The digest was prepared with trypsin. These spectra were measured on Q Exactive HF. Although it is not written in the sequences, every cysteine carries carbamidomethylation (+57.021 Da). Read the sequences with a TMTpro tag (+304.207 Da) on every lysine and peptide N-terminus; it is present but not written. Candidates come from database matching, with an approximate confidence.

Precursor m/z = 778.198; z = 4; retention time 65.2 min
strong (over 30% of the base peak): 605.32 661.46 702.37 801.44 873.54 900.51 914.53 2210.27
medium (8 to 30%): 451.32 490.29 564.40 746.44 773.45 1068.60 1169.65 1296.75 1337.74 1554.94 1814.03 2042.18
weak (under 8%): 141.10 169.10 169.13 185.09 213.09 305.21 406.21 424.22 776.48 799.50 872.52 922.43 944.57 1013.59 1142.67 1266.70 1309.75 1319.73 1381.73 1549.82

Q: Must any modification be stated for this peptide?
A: None.

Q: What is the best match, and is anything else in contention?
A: GQDPVVPAPTKDPGPTAPDPLK (prob. 99%)

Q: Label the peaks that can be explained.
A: 141.10 (internal PA-CO), 169.10 (internal PA), 185.09 (internal DP-CO), 213.09 (internal DP), 305.21 (tag ion), 424.22 (internal PGPTA), 451.32 (y1), 490.29 (b2), 564.40 (y2), 605.32 (b3), 661.46 (y3), 702.37 (b4), 746.44 (internal PTKD), 773.45 (a5), 776.48 (y4), 799.50 (internal PAPTK), 801.44 (b5), 872.52 (a6), 873.54 (y5), 900.51 (b6), 914.53 (internal PAPTKD), 944.57 (y6), 1068.60 (b8), 1142.67 (y8), 1266.70 (b10), 1296.75 (y10), 1814.03 (b12), 2042.18 (y14), 2210.27 (y16)

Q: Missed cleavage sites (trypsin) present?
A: Missed cleavages: 1; C-terminal to K11.

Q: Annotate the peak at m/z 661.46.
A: The peak at m/z 661.46 is assigned to y3, which represents the last 3 residues (PLK), charge 1+.